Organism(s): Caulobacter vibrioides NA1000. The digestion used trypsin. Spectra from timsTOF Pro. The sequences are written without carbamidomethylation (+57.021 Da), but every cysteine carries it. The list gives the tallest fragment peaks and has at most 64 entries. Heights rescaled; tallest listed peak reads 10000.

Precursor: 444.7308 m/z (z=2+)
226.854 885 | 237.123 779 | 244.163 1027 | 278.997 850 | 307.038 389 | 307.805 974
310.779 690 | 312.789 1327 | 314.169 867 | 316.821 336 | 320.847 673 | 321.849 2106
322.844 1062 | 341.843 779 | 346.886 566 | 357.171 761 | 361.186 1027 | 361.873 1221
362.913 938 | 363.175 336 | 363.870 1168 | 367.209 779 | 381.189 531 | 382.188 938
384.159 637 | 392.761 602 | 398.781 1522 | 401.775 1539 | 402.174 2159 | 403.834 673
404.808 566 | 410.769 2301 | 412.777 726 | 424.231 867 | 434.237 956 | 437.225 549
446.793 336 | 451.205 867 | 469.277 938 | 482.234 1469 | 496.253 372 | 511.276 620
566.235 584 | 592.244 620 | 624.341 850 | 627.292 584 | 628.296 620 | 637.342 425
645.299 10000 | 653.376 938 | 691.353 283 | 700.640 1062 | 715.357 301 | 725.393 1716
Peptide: YTHKDPK
Confidence in the match: good
Runners-up: -
Modified residues: none; Calculated mass: 887.4501 Da; Share of listed intensity explained: 35%; Bond coverage: 4 of 6; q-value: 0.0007; Protein: non-specific protein-tyrosine kinase (CCNA_00163, A0A0H3C4L4); Protein positions: 181-187; Protein's organism: Caulobacter vibrioides; Precursor neutral mass: 887.447 Da; Cleavage: one end was not made by the enzyme; Order not shown by the fragments: K4-D5, P6-K7
Peak assignments: 244.16 (y2 +PK) | 624.34 (y5 +HKD) | 725.39 (y6 +T) | 402.17 (b3 +YTH) | 645.30 (b5 +KD) | 469.28 (y4-H2O) | 384.16 (b3-H2O) | 237.12 (a2) | 482.23 (int. THKD)